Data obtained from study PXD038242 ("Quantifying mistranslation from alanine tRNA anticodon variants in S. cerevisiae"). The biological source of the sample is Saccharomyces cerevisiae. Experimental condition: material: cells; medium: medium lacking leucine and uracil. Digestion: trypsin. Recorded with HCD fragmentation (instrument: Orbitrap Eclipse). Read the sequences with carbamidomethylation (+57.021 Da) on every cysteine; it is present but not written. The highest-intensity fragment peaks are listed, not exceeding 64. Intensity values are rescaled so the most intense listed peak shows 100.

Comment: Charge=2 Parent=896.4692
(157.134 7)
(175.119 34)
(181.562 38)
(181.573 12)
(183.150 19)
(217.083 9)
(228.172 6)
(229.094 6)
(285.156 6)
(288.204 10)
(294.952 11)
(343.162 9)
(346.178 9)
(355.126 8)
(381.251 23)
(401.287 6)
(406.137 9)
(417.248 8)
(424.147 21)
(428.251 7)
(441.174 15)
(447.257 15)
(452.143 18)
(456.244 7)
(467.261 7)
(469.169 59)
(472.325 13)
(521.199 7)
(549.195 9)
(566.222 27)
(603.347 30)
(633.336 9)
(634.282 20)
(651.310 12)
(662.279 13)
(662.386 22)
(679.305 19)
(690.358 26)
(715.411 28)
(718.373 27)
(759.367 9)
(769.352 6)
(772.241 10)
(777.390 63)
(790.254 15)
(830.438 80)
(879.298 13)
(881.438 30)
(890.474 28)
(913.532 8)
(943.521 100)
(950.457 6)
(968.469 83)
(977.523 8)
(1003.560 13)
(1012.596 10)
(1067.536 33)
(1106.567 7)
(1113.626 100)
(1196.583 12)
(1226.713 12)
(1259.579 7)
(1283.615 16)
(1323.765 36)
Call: [Gln->pyro-Glu]-QENNPIK[Acetyl]IDNEALLR (very high, 99%)
Mods: cyclisation to pyroglutamate on the N-terminus and acetylation on K7
Elemental formula: C77H126N22O27
Calculated mass: 1790.9163 Da
Error: +4.2 ppm
Share of listed intensity explained: 49%
Backbone bonds with an ion: 11 of 14
Observed mass: 1790.924 Da
Order not shown by the fragments: Q1-N3, N10-E11
Annotation:
y8: 943.521
y9: 1113.626
y7: 830.438
b4: 469.169
y11: 1323.765
y1: 175.119
y6: 715.411
b5: 566.222
internal-PIK[Acetyl]: 381.251
y11²⁺: 662.386
b6: 679.305
b4-NH3: 452.143
a4: 441.174
y4: 472.325
b6-NH3: 662.279
y10: 1226.713
a6: 651.310
y2: 288.204
b5-NH3: 549.195
internal-IDN: 343.162
b3: 355.126
y3: 401.287
internal-NN: 229.094